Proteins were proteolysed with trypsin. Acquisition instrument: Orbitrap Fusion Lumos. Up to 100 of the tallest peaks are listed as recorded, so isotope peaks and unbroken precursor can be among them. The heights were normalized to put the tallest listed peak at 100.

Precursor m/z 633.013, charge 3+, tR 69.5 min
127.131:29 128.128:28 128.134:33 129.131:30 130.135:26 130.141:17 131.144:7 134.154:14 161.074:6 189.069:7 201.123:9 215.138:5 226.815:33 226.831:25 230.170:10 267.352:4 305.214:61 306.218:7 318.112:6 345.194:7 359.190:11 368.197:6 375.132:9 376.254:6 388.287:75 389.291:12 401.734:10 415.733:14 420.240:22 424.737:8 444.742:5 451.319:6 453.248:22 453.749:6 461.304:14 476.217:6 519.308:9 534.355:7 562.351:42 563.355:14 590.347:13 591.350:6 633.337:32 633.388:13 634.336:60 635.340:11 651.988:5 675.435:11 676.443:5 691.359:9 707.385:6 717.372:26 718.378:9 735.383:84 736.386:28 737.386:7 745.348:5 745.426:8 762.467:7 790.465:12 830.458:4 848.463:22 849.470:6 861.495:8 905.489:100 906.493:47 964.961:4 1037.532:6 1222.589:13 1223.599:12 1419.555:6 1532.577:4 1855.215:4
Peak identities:
* 451.319 = y1
* 562.351 = y2
* 675.435 = y3
* 790.465 = y4
* 861.495 = y5
* 420.240 = b1
* 519.308 = b2
* 735.383 = b4
* 848.463 = b5
* 905.489 = b6
* 1222.589 = b9
* 717.372 = b4-H2O
* 830.458 = b5-H2O
* 707.385 = a4
* 161.074 = GM-CO internal
* 189.069 = GM internal
* 215.138 = TL internal
* 318.112 = MAD internal
* 375.132 = GMAD internal
* 305.214 = cleaved tag
* 127.131 = reporter ion
* 128.128 = reporter ion
* 128.134 = reporter ion
* 129.131 = reporter ion
* 130.135 = reporter ion
* 130.141 = reporter ion
* 131.144 = reporter ion
* 134.154 = reporter ion
* 306.218 = cleaved tag+i
* 563.355 = y2+i
* 676.443 = y3+i
* 718.378 = b4-H2O+i
* 736.386 = b4+i
* 737.386 = b4+2i
* 849.470 = b5+i
* 906.493 = b6+i
* 1223.599 = b9+i
Call: [TMTpro]-DVDTLGMADIE[Dehydrated]K[TMTpro] 0.90
Mods: a TMTpro tag on the N-terminus, dehydration on E11 and a TMTpro tag on K12 | Molecular formula: C70[13C]14H139N15[15N]4O27S | Theoretical neutral mass: 1896.0160 Da | Precursor neutral mass: 1896.017 Da | Order not fixed by the main ion series: D3-T4